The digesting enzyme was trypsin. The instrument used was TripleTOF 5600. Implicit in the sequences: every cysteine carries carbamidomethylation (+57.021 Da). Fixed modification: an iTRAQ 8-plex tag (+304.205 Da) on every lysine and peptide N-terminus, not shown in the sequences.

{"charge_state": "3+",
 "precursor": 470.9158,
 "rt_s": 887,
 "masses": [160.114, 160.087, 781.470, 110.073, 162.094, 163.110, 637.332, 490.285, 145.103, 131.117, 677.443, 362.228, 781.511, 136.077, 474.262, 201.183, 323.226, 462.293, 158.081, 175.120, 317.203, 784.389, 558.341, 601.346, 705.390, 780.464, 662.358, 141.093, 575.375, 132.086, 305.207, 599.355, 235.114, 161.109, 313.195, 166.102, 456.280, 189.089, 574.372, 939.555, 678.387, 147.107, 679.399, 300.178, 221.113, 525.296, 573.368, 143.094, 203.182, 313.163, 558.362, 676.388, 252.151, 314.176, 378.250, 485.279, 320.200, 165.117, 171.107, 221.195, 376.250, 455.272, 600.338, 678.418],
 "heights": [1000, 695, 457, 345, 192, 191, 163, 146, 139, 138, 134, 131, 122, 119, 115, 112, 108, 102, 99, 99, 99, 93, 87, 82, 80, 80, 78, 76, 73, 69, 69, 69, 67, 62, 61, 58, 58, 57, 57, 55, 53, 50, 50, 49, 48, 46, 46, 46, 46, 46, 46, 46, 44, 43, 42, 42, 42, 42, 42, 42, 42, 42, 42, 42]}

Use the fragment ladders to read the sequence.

The precursor m/z of 470.9158 at charge 3+ translates to a neutral mass of 1409.726 Da.

y ladder, read from the C-terminal end, beginning with water plus a proton (19.018):
y1 175.120: +156.102 = R
y? 474.262: +299.142 = residues not identified by this step
y? 637.332: +163.070 = Y
y? 784.389: +147.057 = F
The whole peptide (MH+) lies 626.34 above the last y ion, matching residues not identified by this step

From the N-terminus, the b series, with one proton (1.007) as its origin:
b1 362.228: +361.221 = G with the terminal +304.21
b2 490.285: +128.057 = Q

Given the precursor mass, the b ion at 490.285 and the y ion at 784.389 break bonds that are 137.07 apart: H

Combined: GQHFY{299.142}R. These steps give only the mass of each gap.

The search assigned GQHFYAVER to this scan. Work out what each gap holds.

AVE weighs 299.148, for the gap of 299.142.
Peptide mass: 1409.736 Da (calculated).

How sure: high, 99%
Fragment matches:
110.073: Imm-H
637.332: y5
490.285: b2
362.228: b1
136.077: Imm-Y
474.262: y4
462.293: a2
175.120: y1
784.389: y6
599.355: a3
314.176: b3^2